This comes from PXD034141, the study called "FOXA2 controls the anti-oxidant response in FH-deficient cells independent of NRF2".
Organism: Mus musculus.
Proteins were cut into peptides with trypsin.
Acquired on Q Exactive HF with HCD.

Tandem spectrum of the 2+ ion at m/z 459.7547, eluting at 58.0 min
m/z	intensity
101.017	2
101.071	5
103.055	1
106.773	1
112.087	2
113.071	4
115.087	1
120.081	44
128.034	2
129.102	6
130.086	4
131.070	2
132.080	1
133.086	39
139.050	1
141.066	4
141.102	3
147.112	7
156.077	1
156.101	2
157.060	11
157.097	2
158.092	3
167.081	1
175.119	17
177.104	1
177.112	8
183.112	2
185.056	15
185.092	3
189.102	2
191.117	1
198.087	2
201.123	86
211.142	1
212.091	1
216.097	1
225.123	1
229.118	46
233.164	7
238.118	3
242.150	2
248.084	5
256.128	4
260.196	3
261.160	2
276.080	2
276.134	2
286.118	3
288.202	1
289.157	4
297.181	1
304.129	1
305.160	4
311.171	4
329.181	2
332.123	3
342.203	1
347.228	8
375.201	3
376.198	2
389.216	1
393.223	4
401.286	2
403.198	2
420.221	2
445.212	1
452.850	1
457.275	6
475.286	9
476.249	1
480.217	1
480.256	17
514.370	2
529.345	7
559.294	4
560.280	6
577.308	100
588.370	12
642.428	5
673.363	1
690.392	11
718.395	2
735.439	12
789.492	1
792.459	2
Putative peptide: DLLPSAFR
Conf.: 99%
PTMs: none
Monoisotopic mass: 917.4971 Da
Mass error: -2.4 ppm
Matched intensity: 59%
Protein: Protein FAM83H (Fam83h, Q148V8)
Position in protein: 616-623
Order taken from the database: D1-L2, A6-F7
Peak labels: y(1) at 175.119 | y(3) at 393.223 | y(4) at 480.256 | y(5) at 577.308 | y(5)^2+ at 289.157 | y(6) at 690.392 | b(2) at 229.118 | b(3) at 342.203 | y(1)-NH3 at 158.092 | y(2)-NH3 at 305.160 | y(3)-NH3 at 376.198 | y(5)-H2O at 559.294 | y(5)-NH3 at 560.280 | y(6)-NH3 at 673.363 | a(2) at 201.123 | internal PS-CO at 157.097 | internal PS-H2O at 167.081 | internal PS at 185.092 | internal LP at 211.142 | internal PSA-H2O at 238.118 | internal PSA at 256.128 | internal PSAF at 403.198 | immonium R-NH3 at 112.087 | immonium F at 120.081
Likely interfering peptide: GAFIQLLR, charge 2, m/z 459.28; its peaks: b(3) at 276.134 | y(2) at 288.202 | b(4) at 389.216 | y(3) at 401.286 | y(4) at 529.345 | y(5) at 642.428 | y(6) at 789.492